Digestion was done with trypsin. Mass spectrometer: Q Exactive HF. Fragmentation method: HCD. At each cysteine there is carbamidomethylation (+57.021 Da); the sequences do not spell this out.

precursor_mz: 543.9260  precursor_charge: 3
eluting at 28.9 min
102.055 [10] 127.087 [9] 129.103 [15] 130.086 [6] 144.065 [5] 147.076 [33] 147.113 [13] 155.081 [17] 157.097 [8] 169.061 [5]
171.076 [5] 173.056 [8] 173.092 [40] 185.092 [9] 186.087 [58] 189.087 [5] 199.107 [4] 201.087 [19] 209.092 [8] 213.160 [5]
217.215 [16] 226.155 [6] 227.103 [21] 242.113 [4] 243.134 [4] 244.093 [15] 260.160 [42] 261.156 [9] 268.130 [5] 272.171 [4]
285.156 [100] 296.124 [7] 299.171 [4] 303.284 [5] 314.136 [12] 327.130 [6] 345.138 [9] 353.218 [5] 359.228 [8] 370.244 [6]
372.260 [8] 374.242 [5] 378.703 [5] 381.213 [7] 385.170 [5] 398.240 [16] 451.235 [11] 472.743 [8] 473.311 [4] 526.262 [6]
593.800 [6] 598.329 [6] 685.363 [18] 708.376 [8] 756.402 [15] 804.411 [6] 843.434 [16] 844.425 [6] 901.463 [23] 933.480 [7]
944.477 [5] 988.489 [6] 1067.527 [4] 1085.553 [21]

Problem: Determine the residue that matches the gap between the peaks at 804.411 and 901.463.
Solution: The match is proline (P): gap 97.052, residue mass 97.053.

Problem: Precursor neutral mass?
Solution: 1628.756 Da = 3 × (m/z − 1.00728).

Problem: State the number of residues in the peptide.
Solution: The peptide has 16 residues.

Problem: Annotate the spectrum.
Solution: 102.055 = E immonium, 129.103 = y1-H2O, 130.086 = y1-NH3, 147.113 = y1, 173.092 = a2, 201.087 = b2, 244.093 = int DGA, 345.138 = int DGAT, 372.260 = y3, 451.235 = y8²⁺, 473.311 = y4, 593.800 = y11²⁺, 804.411 = y7, 901.463 = y8, 988.489 = y9, 1067.527 = y10-H2O, 1085.553 = y10

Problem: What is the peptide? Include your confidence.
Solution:
1. AEDGATPSPSN[Deamidated]ETPKK - 95%

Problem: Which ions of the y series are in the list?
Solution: y1, y3, y4, y7, y8, y9, y10 and y11.

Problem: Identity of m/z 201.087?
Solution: m/z: 201.087 | Ion: b2 | Description: the first 2 residues (AE), charge 1+

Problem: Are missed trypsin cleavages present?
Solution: The chain stayed uncut after K15, which makes 1.